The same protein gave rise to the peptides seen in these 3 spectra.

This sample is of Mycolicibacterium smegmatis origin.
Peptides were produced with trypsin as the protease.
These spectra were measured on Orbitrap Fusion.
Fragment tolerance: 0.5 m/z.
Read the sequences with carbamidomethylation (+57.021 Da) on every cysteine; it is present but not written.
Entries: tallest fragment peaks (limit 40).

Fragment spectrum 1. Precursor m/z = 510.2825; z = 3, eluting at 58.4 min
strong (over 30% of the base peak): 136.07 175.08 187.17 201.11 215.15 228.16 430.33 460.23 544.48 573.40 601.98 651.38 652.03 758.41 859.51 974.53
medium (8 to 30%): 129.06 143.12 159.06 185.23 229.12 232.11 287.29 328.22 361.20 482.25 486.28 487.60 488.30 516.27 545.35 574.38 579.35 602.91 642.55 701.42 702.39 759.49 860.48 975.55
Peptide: GGIVDLDTGKLVGER (0.99)
Assigned peaks: 175.08 y1 | 228.16 b3 | 287.29 y5++ or y8+++ | 361.20 y3 | 430.33 y8++ | 460.23 y4 | 487.60 y9++ | 544.48 y10++ | 573.40 y5 | 574.38 y5 isotope | 601.98 y11++ | 642.55 y12-H2O++ | 651.38 y12++ | 701.42 y6 | 702.39 y6 isotope | 758.41 y7 | 759.49 y7 isotope | 859.51 y8 | 860.48 y8 isotope | 974.53 y9 | 975.55 y9 isotope

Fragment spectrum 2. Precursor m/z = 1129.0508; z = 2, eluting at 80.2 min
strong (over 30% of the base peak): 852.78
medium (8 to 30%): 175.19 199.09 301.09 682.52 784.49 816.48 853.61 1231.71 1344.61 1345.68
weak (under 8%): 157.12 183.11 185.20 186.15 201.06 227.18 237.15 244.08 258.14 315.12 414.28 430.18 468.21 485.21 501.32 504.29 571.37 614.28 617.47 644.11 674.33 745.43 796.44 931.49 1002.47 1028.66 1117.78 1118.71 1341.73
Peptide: ALDGQEVTVLNDADAAGLAEER (0.99)
Assigned peaks: 175.19 y1 | 185.20 b2 | 468.21 b5-NH3 | 485.21 b5 | 504.29 y4 | 614.28 b6 | 617.47 y5 | 674.33 y6 | 745.43 y7 | 796.44 b8-H2O | 816.48 y8 | 931.49 y9 | 1002.47 y10 | 1231.71 y12 | 1344.61 y13 | 1345.68 y13 isotope

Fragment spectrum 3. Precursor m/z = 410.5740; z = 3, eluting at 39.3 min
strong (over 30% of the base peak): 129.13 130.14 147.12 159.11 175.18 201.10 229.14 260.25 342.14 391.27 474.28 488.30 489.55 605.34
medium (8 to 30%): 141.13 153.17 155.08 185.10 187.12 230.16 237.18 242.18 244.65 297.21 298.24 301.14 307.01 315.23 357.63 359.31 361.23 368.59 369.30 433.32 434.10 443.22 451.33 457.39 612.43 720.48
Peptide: KADKWIPMLK (0.99)
Assigned peaks: 129.13 y1-H2O | 147.12 y1 | 159.11 imm(W) | 242.18 y2-H2O | 244.65 y4++ | 260.25 y2 | 297.21 b3-H2O | 301.14 y5++ | 315.23 b3 or b5++ | 391.27 y3 | 443.22 b4 | 488.30 y4

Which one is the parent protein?
Polyphosphate glucokinase (MSMEG_2760, A0QW03).

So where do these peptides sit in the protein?
GGIVDLDTGKLVGER (33-47), ALDGQEVTVLNDADAAGLAEER (113-134), KADKWIPMLK (228-237).

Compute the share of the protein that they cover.
The sequence coverage is 47 of 272 residues, equal to 17%.